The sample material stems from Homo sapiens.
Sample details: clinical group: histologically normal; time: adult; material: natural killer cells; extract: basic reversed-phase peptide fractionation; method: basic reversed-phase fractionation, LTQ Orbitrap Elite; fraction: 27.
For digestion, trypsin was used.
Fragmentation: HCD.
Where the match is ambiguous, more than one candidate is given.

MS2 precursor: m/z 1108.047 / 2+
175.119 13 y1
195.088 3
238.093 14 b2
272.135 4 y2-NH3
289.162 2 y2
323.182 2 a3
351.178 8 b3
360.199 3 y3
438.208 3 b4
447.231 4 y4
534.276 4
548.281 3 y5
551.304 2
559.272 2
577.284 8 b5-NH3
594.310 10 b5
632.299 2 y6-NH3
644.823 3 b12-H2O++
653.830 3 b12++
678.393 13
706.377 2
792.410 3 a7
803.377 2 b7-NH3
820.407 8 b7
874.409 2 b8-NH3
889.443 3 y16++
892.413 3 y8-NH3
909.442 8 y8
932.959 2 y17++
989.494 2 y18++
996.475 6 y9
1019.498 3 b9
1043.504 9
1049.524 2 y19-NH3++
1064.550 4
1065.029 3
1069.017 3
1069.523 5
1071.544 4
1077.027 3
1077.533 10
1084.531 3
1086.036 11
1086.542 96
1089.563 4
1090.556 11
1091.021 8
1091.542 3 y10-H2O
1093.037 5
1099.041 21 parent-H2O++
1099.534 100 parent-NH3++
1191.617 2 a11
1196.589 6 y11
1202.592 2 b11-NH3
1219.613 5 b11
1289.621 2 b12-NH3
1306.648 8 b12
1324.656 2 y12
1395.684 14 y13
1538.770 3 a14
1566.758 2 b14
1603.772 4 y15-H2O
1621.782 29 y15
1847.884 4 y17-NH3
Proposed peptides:
#1 [+43.0058]-GHLSRPEAQSLSPYTTSANR (99%)
Elemental formula: C92H147N31O33; Matched intensity: 62%; Protein: Metastasis-associated protein MTA2 (MTA2, O94776); Position in protein: 424-443; Species: Homo sapiens; Neutral mass: 2214.079 Da; Order not shown by the fragments: G1-H2, P6-E7, S10-L11, P13-Y14